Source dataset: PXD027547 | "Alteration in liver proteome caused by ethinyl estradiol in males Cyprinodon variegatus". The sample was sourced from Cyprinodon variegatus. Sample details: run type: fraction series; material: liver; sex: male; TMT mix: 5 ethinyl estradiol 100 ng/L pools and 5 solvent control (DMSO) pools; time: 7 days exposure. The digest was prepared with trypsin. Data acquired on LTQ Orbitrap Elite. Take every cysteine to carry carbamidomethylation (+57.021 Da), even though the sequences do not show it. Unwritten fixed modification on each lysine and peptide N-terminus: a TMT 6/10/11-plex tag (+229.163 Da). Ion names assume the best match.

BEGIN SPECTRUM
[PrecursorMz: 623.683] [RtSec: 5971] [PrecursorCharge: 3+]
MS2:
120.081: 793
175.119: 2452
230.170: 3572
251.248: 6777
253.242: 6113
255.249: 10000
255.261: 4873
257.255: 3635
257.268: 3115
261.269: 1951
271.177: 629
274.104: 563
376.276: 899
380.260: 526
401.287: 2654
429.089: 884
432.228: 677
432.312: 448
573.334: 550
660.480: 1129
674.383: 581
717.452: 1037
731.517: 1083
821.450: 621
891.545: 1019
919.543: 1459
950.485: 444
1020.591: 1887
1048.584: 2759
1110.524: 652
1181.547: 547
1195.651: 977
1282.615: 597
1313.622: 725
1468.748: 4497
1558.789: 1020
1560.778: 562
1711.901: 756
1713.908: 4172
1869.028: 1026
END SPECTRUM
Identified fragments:
mz,ion
175.119,y(1) +R
401.287,y(3) +IL
573.334,y(5) +GD
674.383,y(6) +T
821.450,y(7) +F
950.485,y(8) +E
1110.524,y(9) +C
1282.615,y(11) +TA
380.260,b(3) 2+ +KTA
919.543,b(4) +C
1048.584,b(5) +E
1195.651,b(6) +F
1468.748,b(9) +TGD
271.177,y(2)-NH3
660.480,a(2)
731.517,a(3)
891.545,a(4)
1020.591,a(5)
1869.028,prec
274.104,internal TGD
120.081,imm F
230.170,whole tag
Peptide call: KTACEFTGDILR 99%
Molecular formula: C76[13C]8H139N19[15N]2O24S | Protein's organism: Cyprinodon variegatus | Neutral mass: 1868.027 Da | Order not fixed by the main ion series: T2-A3, G8-D9